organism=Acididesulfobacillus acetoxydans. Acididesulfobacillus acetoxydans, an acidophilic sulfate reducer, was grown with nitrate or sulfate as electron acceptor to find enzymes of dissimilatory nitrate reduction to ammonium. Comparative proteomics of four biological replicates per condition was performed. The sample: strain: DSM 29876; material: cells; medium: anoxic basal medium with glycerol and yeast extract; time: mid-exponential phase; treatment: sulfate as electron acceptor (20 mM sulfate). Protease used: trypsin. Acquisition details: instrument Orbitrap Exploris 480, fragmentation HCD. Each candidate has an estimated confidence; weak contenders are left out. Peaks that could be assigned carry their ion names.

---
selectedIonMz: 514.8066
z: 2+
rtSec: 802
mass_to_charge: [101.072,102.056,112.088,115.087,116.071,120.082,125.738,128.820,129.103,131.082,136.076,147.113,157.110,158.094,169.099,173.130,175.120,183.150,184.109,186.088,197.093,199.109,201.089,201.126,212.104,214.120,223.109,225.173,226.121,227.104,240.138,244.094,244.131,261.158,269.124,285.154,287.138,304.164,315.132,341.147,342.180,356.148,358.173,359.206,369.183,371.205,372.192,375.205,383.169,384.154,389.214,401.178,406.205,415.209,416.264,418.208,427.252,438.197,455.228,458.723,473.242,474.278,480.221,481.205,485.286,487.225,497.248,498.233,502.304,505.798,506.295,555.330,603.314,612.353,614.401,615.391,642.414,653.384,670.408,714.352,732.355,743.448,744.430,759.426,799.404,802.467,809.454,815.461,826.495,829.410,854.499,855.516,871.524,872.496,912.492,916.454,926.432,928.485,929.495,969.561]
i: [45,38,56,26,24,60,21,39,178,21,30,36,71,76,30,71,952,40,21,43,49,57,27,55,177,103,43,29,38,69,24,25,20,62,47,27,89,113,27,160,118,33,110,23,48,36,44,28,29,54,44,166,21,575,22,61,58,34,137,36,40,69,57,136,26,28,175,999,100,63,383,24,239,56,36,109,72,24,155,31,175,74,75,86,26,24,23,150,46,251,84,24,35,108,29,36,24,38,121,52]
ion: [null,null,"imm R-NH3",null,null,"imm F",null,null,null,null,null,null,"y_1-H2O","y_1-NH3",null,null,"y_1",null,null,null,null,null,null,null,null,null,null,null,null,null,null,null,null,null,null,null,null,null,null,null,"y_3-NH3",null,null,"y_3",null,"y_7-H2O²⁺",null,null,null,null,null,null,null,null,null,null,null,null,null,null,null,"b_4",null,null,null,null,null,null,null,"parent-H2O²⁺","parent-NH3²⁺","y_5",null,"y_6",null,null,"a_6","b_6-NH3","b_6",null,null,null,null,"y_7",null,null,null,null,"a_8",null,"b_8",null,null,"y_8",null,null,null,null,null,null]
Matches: {"RIFGPVPSR": 0.99}
Elemental formula: C47H77N15O11 | Mass error: +5.8 ppm | Share of listed intensity explained: 28% | Backbone bonds with an ion: 6 of 8 | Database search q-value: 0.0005 | Organism: Acididesulfobacillus acetoxydans | Specificity: one end was not made by the enzyme | Stretches of unproven order: P5-V6, P7-S8